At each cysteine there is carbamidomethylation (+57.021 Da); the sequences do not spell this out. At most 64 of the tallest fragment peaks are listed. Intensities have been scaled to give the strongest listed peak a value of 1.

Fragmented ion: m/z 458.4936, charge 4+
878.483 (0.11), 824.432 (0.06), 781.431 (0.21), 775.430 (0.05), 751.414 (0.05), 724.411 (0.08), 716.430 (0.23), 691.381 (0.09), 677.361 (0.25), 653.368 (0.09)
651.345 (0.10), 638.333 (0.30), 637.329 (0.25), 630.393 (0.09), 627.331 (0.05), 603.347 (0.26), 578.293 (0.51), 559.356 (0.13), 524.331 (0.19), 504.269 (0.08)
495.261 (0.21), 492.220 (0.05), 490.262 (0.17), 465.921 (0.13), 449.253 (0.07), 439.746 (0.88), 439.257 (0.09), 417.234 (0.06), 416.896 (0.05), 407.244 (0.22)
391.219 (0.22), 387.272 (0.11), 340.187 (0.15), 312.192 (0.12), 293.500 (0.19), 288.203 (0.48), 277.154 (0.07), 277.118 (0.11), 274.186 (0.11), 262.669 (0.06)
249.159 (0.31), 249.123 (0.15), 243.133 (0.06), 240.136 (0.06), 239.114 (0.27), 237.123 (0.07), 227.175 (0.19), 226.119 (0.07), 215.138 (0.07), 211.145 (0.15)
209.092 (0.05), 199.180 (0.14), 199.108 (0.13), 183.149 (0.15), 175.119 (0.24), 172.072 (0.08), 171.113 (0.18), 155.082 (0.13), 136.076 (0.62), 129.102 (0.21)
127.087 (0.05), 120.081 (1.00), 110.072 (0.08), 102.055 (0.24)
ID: THPIEVFEPGAEHIVR, probability 0.99
Molecular formula: C83H127N23O24
Theoretical neutral mass: 1829.9424 Da
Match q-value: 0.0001
Annotated peaks: y1 = 175.119, y2 = 274.186, y3 = 387.272, y4 = 524.331, y4^2 = 262.669, y5 = 653.368, y6 = 724.411, y7 = 781.431, y7^2 = 391.219, y8 = 878.483, y8^2 = 439.746, y8^3 = 293.500, y9^2 = 504.269, y11^2 = 627.331, b2 = 239.114, b4 = 449.253, b5 = 578.293, b6 = 677.361, b7 = 824.432, y9-H2O^2 = 495.261, internal-PG-CO = 127.087, internal-PG = 155.082, internal-PI-CO = 183.149, internal-PI = 211.145, internal-IE-CO = 215.138, internal-PGA = 226.119, internal-IE = 243.133, internal-FE-CO = 249.123, internal-FE = 277.118, internal-PIE = 340.187, internal-PIEV = 439.257, internal-PGAEH = 492.220, imm. E = 102.055, imm. H = 110.072, imm. F = 120.081

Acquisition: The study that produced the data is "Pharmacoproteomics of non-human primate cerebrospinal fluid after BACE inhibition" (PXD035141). The analysed material came from Macaca mulatta. Experimental condition: material: cerebrospinal fluid. Protease for the digest: trypsin. Recorded with HCD fragmentation (instrument: Q Exactive).